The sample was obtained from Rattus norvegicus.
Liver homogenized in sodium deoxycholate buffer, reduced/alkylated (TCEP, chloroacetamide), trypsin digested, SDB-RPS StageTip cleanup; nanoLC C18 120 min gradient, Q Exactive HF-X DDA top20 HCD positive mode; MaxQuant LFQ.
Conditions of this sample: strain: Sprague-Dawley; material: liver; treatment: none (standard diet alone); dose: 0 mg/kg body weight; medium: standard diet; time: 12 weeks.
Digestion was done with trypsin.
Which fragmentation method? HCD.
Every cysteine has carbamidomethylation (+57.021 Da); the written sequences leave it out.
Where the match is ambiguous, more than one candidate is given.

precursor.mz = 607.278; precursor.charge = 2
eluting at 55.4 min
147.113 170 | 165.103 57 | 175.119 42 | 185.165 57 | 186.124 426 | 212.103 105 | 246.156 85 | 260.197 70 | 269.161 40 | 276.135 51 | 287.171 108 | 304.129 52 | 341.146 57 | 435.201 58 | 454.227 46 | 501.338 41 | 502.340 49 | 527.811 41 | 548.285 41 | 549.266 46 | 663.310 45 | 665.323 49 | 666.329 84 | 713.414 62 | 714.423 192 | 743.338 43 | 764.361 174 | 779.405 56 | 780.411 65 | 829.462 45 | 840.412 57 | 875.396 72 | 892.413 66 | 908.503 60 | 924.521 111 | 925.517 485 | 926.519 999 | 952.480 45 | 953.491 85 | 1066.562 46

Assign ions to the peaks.
- y1, 147.113
- b3-H2O, 304.129
- y3, 435.201
- y4, 548.285
- y5, 663.310
- y6, 764.361
- y7-NH3, 875.396
- y7, 892.413

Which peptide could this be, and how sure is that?
SSFQTDLCQK
Confidence: 0.99